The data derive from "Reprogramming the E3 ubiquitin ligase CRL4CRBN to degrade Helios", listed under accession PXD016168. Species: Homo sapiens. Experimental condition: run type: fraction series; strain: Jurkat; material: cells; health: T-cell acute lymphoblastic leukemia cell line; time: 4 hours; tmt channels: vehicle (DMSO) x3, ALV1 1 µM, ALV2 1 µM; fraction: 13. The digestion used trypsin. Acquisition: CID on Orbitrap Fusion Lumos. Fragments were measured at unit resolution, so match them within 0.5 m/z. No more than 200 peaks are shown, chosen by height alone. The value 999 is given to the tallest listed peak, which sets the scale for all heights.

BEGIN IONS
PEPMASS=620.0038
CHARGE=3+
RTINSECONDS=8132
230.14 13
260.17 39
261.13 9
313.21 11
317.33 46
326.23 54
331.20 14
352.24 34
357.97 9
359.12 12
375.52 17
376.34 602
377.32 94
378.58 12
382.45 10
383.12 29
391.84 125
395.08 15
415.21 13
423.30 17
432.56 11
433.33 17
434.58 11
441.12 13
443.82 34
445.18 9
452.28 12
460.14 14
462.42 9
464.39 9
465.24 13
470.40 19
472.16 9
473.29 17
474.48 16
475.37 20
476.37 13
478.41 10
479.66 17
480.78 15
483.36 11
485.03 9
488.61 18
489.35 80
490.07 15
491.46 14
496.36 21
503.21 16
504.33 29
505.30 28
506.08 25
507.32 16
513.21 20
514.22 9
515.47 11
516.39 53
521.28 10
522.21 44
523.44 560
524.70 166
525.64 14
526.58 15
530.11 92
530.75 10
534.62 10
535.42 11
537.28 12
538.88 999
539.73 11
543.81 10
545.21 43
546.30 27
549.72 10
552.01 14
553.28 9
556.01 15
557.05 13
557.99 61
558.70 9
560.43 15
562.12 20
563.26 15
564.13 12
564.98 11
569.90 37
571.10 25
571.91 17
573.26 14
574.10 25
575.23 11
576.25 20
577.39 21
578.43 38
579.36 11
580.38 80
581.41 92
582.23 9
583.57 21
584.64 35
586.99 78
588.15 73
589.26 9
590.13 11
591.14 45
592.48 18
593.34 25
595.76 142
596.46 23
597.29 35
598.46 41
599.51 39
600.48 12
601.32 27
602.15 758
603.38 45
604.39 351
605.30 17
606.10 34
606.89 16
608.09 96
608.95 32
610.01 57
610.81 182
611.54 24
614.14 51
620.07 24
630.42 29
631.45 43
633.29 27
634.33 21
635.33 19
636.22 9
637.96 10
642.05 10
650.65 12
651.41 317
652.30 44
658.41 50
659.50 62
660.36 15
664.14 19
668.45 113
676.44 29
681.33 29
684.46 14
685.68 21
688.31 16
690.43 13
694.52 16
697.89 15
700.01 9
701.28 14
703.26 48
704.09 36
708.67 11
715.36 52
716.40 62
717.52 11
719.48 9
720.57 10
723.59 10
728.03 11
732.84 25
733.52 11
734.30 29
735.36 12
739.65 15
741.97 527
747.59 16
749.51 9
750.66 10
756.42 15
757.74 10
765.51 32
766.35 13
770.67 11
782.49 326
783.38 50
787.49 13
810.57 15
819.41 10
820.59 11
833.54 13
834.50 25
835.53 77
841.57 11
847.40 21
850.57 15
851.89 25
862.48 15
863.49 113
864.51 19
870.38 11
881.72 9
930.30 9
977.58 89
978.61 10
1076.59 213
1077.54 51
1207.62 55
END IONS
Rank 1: [TMT6plex]-TGTLTC[Carbamidomethyl]NVMQFK[TMT6plex], probability 99%
Modifications: a TMT 6/10/11-plex tag on the N-terminus, carbamidomethylation on C6 and a TMT 6/10/11-plex tag on K12; Formula: C75[13C]8H138N18[15N]2O23S2; Calculated monoisotopic mass: 1856.9894 Da; Mass error: +0.1 ppm; Share of listed intensity explained: 49%; Cleavages seen: 7 of 11; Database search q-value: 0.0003; Source protein: Phospholipid-transporting ATPase IA (ATP8A1, Q9Y2Q0); Location: 411-422; Neutral mass: 1856.990 Da; Order not shown by the fragments: T1-T5
Annotation: y1+ at 376.34 | y1+ isotope at 377.32 | y4++ at 391.84 | y2+ at 523.44 | b8-H2O++ at 530.11 | b8++ at 538.88 | y7++ at 578.43 | b9-H2O++ or b9-NH3++ at 595.76 | b9++ at 604.39 | y3+ at 651.41 | y3+ isotope at 652.30 | b10++ at 668.45 | b11++ at 741.97 | y4+ at 782.49 | y4+ isotope at 783.38 | b6+ at 863.49 | b6+ isotope at 864.51 | b7+ at 977.58 | b7+ isotope at 978.61 | b8+ at 1076.59 | b8+ isotope at 1077.54 | b9+ at 1207.62